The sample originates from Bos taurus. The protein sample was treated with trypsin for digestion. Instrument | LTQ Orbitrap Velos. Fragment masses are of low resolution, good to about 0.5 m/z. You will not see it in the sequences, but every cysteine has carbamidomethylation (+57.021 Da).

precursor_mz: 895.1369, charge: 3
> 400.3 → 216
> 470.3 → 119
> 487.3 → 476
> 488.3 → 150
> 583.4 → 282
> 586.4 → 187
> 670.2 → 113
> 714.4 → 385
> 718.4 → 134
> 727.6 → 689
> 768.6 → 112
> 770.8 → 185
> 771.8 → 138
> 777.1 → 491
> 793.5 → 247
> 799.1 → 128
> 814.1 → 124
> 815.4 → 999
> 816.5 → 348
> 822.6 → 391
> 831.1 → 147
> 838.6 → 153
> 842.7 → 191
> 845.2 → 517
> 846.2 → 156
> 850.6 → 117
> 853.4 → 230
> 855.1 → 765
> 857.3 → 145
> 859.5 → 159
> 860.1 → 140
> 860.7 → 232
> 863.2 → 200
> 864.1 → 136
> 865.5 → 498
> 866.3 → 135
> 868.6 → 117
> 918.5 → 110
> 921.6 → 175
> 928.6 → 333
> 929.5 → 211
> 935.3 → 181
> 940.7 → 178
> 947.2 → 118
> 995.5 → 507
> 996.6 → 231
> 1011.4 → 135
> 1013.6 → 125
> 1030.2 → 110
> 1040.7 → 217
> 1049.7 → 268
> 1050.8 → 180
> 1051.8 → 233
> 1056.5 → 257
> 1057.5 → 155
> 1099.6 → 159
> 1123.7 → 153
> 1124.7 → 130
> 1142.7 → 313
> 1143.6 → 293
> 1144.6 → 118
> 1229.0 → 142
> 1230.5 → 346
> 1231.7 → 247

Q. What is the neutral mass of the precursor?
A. The calculation (m/z − 1.00728) × 3 returns 2682.389 Da.

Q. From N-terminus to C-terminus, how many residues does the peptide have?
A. Residues: 25.

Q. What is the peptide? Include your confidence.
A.
  ILEARPLSDKGTGDSSQITQVSPQR: 99%

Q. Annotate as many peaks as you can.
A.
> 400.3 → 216 y3+
> 470.3 → 119 ?
> 487.3 → 476 y4+
> 488.3 → 150 y4+ M+1
> 583.4 → 282 b5+
> 586.4 → 187 y5+
> 670.2 → 113 b13++
> 714.4 → 385 y6+
> 718.4 → 134 b14-H2O++
> 727.6 → 689 b14++
> 768.6 → 112 ?
> 770.8 → 185 ?
> 771.8 → 138 ?
> 777.1 → 491 y22+++
> 793.5 → 247 b7+
> 799.1 → 128 ?
> 814.1 → 124 ?
> 815.4 → 999 y7+
> 816.5 → 348 y7+ M+1
> 822.6 → 391 ?
> 831.1 → 147 ?
> 838.6 → 153 ?
> 842.7 → 191 ?
> 845.2 → 517 y16++
> 846.2 → 156 ?
> 850.6 → 117 ?
> 853.4 → 230 ?
> 855.1 → 765 ?
> 857.3 → 145 ?
> 859.5 → 159 ?
> 860.1 → 140 ?
> 860.7 → 232 ?
> 863.2 → 200 ?
> 864.1 → 136 ?
> 865.5 → 498 ?
> 866.3 → 135 ?
> 868.6 → 117 ?
> 918.5 → 110 ?
> 921.6 → 175 ?
> 928.6 → 333 y8+
> 929.5 → 211 y8+ M+1
> 935.3 → 181 b18++
> 940.7 → 178 ?
> 947.2 → 118 ?
> 995.5 → 507 b9+
> 996.6 → 231 b9+ M+1
> 1011.4 → 135 ?
> 1013.6 → 125 ?
> 1030.2 → 110 ?
> 1040.7 → 217 b20-H2O++
> 1049.7 → 268 b20++
> 1050.8 → 180 ?
> 1051.8 → 233 ?
> 1056.5 → 257 y9+
> 1057.5 → 155 y9+ M+1
> 1099.6 → 159 b21++
> 1123.7 → 153 b10+
> 1124.7 → 130 b10+ M+1
> 1142.7 → 313 b22++
> 1143.6 → 293 y10+
> 1144.6 → 118 y10+ M+1
> 1229.0 → 142 ?
> 1230.5 → 346 y11+
> 1231.7 → 247 y11+ M+1

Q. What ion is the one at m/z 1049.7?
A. m/z 1049.7 is due to b20++, that is, the first 20 residues (ILEARPLSDKGTGDSSQITQ), charge 2+.

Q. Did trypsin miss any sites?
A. It contains 1, located after K10.